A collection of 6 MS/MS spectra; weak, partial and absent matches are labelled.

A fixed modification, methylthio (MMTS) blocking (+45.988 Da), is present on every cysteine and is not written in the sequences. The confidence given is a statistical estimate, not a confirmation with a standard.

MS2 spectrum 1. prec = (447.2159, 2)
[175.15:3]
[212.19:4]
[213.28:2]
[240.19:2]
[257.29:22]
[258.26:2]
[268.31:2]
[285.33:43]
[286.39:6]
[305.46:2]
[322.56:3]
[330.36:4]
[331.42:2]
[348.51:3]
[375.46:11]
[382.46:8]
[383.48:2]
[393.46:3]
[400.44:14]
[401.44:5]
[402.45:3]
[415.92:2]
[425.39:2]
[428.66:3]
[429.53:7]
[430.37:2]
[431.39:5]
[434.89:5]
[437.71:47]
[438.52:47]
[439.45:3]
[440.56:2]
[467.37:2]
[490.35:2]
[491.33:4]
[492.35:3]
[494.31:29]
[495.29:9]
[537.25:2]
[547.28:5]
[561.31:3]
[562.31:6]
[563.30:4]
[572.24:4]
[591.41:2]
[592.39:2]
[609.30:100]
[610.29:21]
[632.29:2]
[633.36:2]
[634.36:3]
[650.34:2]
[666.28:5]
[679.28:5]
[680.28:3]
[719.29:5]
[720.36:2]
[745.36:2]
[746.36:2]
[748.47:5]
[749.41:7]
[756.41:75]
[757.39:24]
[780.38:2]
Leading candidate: HFDTAFR (confidence 0.99)
Monoisotopic mass: 892.4192 Da
Precursor mass error: -2.1 ppm
Share of listed intensity explained: 55%
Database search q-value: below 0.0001
From protein: NADP-dependent oxidoreductase domain-containing protein (BEMITA_LOCUS11961, A0A9P0AK84)
Protein positions: 62-68
Peak assignments: 175.15 y1; 494.31 y4; 609.30 y5; 756.41 y6; 285.33 b2; 572.24 b5; 719.29 b6; 257.29 a2; 495.29 y4 M+1; 610.29 y5 M+1; 720.36 b6 M+1; 757.39 y6 M+1

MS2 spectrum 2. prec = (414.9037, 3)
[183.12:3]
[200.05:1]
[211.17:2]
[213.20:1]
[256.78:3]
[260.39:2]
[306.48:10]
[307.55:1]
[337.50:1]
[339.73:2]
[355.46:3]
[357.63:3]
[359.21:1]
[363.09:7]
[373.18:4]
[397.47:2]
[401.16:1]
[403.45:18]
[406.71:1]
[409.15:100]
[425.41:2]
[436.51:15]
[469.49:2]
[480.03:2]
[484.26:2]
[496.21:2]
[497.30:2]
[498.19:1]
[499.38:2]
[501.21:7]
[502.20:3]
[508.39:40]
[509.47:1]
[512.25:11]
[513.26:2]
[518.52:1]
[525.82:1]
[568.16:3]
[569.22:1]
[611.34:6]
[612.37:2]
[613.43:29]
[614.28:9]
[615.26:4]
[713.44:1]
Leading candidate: QVGSFIVSHLR (confidence 0.99)
Monoisotopic mass: 1241.6881 Da
Precursor mass error: +1.0 ppm
Share of listed intensity explained: 63%
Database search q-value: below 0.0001
Peak assignments: 425.41 y3; 512.25 y4; 256.78 y4 2+; 611.34 y5; 306.48 y5 2+; 436.51 y7 2+; 508.39 y9 2+; 211.17 b2-NH3; 501.21 b5-H2O; 409.15 prec-H2O 3+; 513.26 y4 M+1; 612.37 y5 M+1

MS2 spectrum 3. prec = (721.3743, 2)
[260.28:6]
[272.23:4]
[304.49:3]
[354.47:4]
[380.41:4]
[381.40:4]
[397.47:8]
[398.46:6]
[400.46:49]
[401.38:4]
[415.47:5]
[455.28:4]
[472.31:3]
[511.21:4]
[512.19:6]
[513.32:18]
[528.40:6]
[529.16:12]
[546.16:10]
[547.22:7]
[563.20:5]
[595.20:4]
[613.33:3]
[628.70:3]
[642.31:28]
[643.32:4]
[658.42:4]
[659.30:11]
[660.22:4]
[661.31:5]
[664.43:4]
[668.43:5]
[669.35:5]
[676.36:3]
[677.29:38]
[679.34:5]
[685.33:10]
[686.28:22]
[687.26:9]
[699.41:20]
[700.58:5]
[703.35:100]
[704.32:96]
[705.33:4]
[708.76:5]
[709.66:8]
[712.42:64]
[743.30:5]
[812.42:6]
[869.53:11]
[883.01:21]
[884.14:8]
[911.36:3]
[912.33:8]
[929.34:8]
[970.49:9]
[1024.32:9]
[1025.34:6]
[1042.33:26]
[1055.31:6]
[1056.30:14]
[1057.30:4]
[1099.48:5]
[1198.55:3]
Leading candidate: QDVETGLWIPAGR (confidence 0.98)
Monoisotopic mass: 1440.7361 Da
Precursor mass error: -1.4 ppm
Share of listed intensity explained: 34%
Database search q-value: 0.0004
From protein: non-specific serine/threonine protein kinase (BEMITA_LOCUS13833, A0A9P0AP93)
Protein positions: 3931-3943
Peak assignments: 400.46 y4; 513.32 y5; 699.41 y6; 812.42 y7; 869.53 y8; 970.49 y9; 1099.48 y10; 1198.55 y11; 472.31 b4; 743.30 b7; 929.34 b8; 1042.33 b9; 455.28 b4-NH3; 613.33 b6-NH3; 911.36 b8-H2O; 912.33 b8-NH3; 1024.32 b9-H2O; 712.42 prec-H2O 2+; 401.38 y4 M+1; 700.58 y6 M+1; 1025.34 b9-H2O M+1

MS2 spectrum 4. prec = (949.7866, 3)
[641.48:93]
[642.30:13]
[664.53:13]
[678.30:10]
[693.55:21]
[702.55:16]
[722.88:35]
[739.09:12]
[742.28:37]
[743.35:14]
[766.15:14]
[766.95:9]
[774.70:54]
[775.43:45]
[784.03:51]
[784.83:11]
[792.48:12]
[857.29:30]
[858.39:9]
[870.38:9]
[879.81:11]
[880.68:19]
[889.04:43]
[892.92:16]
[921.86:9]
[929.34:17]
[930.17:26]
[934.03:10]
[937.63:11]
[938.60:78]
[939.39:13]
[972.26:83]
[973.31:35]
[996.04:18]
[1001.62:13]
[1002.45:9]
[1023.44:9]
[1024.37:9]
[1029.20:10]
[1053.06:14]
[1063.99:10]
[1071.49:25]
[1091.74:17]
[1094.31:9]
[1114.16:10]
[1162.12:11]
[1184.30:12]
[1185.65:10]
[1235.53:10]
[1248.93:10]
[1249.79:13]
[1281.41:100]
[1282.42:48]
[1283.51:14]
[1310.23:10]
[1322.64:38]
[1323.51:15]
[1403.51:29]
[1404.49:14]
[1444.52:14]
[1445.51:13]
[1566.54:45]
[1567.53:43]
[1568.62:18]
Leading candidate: HGGLSLVQTTDFFYPLVDDPYMM(+15.99)GK (confidence 0.55); alternatively HGGLSLVQTTDFFYPLVDDPYM(+15.99)MGK (confidence 0.40)
The site of the modification is ambiguous.
From protein: Selenide, water dikinase (BEMITA_LOCUS7191, A0A9P0AD62)
Protein positions: 21-45
Peak assignments (top candidate): 742.28 y6; 857.29 y7; 972.26 y8; 1071.49 y9; 1184.30 y10; 1281.41 y11; 641.48 y11 2+; 1444.52 y12; 722.88 y12 2+; 792.48 b8; 1403.51 b13; 702.55 b13 2+; 1566.54 b14; 784.03 b14 2+; 889.04 b16 2+; 938.60 b17 2+; 996.04 b18 2+; 1248.93 b22 2+; 1322.64 b23 2+; 743.35 y6 M+1; 858.39 y7 M+1; 973.31 y8 M+1; 1282.42 y11 M+1; 1404.49 b13 M+1; 1445.51 y12 M+1; 1567.53 b14 M+1

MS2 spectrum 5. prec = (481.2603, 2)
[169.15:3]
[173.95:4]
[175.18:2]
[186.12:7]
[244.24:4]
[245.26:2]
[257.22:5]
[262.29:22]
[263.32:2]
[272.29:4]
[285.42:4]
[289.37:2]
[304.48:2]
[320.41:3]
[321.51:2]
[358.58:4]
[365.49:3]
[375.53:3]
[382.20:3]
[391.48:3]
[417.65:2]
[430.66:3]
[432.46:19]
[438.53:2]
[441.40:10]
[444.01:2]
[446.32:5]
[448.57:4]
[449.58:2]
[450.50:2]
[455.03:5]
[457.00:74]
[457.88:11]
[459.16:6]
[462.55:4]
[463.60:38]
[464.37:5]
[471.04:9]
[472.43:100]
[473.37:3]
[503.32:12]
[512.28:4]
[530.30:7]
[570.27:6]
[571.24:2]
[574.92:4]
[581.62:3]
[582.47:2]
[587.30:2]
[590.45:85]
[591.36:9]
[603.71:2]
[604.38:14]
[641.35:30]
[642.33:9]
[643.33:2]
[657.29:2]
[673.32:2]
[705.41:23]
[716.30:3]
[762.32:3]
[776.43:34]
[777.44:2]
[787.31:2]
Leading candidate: GQATTAGSLR (confidence 0.90)
Monoisotopic mass: 960.4989 Da
Precursor mass error: +7.5 ppm
Share of listed intensity explained: 38%
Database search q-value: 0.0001
From protein: non-specific serine/threonine protein kinase (BEMITA_LOCUS3582, A0A9P0G4C6)
Protein positions: 2833-2842
Peak assignments: 175.18 y1; 432.46 y4; 503.32 y5; 604.38 y6; 705.41 y7; 776.43 y8; 186.12 b2; 257.22 b3; 459.16 b5; 530.30 b6; 169.15 b2-NH3; 512.28 b6-H2O; 570.27 b7-NH3; 657.29 b8-NH3; 472.43 prec-H2O 2+; 571.24 b7-NH3 M+1; 777.44 y8 M+1

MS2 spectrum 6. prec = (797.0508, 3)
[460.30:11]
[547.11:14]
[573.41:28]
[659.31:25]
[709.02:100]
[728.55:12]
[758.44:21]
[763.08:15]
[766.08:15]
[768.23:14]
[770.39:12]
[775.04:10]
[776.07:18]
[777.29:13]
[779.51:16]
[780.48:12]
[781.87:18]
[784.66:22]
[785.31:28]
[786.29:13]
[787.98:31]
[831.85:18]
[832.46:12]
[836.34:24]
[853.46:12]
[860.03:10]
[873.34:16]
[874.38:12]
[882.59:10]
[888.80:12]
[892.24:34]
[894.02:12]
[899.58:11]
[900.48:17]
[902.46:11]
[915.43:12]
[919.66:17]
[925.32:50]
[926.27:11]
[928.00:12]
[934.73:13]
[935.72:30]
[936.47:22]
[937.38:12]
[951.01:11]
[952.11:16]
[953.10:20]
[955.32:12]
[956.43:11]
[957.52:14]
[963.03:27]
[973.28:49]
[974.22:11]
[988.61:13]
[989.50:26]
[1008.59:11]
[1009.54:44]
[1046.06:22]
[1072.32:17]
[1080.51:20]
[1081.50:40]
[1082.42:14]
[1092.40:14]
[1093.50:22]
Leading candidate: VCDISYFVVGDPEPTIQWFK (confidence 0.90)
Monoisotopic mass: 2388.1170 Da
Precursor mass error: +5.7 ppm
Share of listed intensity explained: 20%
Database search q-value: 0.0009
From protein: Uncharacterized protein (BEMITA_LOCUS10846, A0A9P0AKB1)
Protein positions: 3959-3978
Peak assignments: 919.66 y7; 659.31 y11 2+; 709.02 y12 2+; 758.44 y13 2+; 831.85 y14 2+; 973.28 b8; 955.32 b8-H2O or b17 2+; 974.22 b8 M+1

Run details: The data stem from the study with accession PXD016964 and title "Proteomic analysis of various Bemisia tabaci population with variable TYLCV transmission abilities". The biological material was derived from Bemisia tabaci. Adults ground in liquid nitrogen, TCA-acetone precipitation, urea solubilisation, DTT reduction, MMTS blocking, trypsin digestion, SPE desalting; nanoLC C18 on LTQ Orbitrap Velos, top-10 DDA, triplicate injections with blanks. Sample conditions: material: whole adult insects; medium: cotton seedlings. The protein sample was treated with trypsin for digestion. Recorded on LTQ Orbitrap Velos. The fragment scans are low resolution (about ±0.5 m/z).